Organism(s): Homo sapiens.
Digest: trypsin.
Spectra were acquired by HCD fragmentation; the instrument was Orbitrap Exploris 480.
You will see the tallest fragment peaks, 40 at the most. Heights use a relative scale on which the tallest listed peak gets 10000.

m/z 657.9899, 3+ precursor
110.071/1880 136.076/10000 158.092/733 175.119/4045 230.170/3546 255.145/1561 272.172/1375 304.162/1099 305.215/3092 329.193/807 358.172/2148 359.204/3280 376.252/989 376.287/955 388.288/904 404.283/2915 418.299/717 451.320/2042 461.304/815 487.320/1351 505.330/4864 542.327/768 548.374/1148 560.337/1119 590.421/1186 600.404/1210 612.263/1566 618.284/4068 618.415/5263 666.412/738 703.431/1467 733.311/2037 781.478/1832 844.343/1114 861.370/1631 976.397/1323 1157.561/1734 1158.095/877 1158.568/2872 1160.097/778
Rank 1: (tmtpro)-VTLYNTDQDGSDSPR
Confidence in the match: firm, 99%
Molecular formula: C76[13C]7H131N21[15N]2O32 | Calculated monoisotopic mass: 1970.9506 Da | Intensity explained: 66% | Backbone bonds with an ion: 11 of 14 | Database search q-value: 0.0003 | Species: Homo sapiens | Measured neutral mass: 1970.948 Da | Order not fixed by the main ion series: N5-T6, G10-D12
Identified fragments: 175.119 is y1+, 272.172 is y2+, 359.204 is y3+, 618.284 is y6+, 733.311 is y7+, 861.370 is y8+, 976.397 is y9+, 404.283 is b1+, 505.330 is b2+, 618.415 is b3+, 781.478 is b4+, 158.092 is y1-NH3+, 255.145 is y2-NH3+, 844.343 is y8-NH3+, 487.320 is b2-H2O+, 600.404 is b3-H2O+, 376.287 is a1+, 590.421 is a3+, 136.076 is imm(Y), 305.215 is intact tag